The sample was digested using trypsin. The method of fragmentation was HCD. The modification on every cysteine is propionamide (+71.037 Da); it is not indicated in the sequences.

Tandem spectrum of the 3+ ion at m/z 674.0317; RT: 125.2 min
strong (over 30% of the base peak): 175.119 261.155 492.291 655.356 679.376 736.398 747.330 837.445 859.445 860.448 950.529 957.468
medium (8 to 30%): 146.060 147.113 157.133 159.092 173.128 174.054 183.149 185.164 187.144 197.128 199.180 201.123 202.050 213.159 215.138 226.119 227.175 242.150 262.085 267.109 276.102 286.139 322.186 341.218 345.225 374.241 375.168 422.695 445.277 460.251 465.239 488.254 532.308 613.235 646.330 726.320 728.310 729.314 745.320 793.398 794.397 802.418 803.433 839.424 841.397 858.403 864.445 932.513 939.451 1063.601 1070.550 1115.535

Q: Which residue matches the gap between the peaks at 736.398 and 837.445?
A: The gap is 101.047, which matches threonine (T), residue mass 101.048.

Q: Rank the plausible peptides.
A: VIQM[+15.9949]SN[+0.9840]GPIILTGFSALNK
Confidence in the match: 0.95

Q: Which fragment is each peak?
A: 837.445: y(8); 736.398: y(7); 957.468: b(9); 950.529: y(9); 261.155: y(2); 747.330: b(7); 679.376: y(6); 185.164: a(2); 1070.550: b(10); 532.308: y(5); 729.314: b(7)-18; 213.159: b(2); 199.180: internal-II-28; 215.138: internal-LT; 187.144: internal-LT-28; 147.113: y(1); 939.451: b(9)-18; 341.218: b(3); 445.277: y(4); 374.241: y(3); 932.513: y(9)-18; 242.150: internal-IQ; 488.254: b(4); 276.102: internal-QM[+15.9949]; 227.175: internal-II; 197.128: internal-LT-18

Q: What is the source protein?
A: Acetyl-CoA carboxylase (PANT1444_LOCUS14218, A0A7S0HNJ0, Phaeocystis antarctica), residues 1740 to 1758; the same sequence is also encoded elsewhere (other genes: 1).

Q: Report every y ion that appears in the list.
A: y1, y2, y3, y4, y5, y6, y7, y8 and y9.

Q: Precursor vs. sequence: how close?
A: Error +1.1 ppm vs. calculated m/z 674.0310.

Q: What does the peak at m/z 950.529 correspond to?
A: Peak m/z 950.529 -> y(9): the last 9 residues (LTGFSALNK), charge 1+.